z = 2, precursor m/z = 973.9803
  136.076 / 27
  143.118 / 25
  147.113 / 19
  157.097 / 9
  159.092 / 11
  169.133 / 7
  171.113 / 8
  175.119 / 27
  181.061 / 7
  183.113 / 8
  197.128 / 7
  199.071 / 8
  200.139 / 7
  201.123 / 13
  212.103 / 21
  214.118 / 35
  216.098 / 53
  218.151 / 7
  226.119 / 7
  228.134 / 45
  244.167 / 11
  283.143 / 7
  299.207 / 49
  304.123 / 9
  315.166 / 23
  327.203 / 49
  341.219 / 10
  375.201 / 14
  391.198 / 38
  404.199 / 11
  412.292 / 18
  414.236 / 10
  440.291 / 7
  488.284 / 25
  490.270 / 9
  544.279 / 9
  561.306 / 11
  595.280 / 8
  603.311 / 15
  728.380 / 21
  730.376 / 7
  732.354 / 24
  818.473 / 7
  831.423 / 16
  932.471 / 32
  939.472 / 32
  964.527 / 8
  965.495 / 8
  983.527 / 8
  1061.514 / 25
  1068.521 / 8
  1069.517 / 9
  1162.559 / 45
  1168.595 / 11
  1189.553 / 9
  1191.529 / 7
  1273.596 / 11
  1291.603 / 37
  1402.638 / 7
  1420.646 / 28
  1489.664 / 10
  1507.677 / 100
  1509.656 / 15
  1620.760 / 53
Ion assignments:
int. GI-CO	143.118
b2+	157.097
int. GI	171.113
y1+	175.119
int. IS-H2O	183.113
int. IS	201.123
b3+	214.118
a4+	299.207
b4+	327.203
y3+	375.201
a5+	412.292
b5+	440.291
y4+	488.284
y5+	603.311
y6+	732.354
y7+	831.423
y8+	932.471
y9+	1061.514
y10+	1162.559
y11-H2O+	1273.596
y11+	1291.603
y12-H2O+	1402.638
y12+	1420.646
y13-H2O+	1489.664
y13+	1507.677
y14+	1620.760
Suggested sequence: GVGIISEETETVEDIAER
Certainty: 99%
Also possible: none close
PTMs: none
Error: -1.0 ppm
Explained intensity: 56%

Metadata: Taxonomy: Pocillopora acuta. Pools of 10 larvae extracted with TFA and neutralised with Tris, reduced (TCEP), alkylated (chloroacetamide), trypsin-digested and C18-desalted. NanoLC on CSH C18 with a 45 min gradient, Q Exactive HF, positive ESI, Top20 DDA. Sample conditions: material: whole larvae (pool of 10); time: stage 4 settler. Proteolytic enzyme: trypsin. Acquisition details: instrument Q Exactive HF, fragmentation HCD.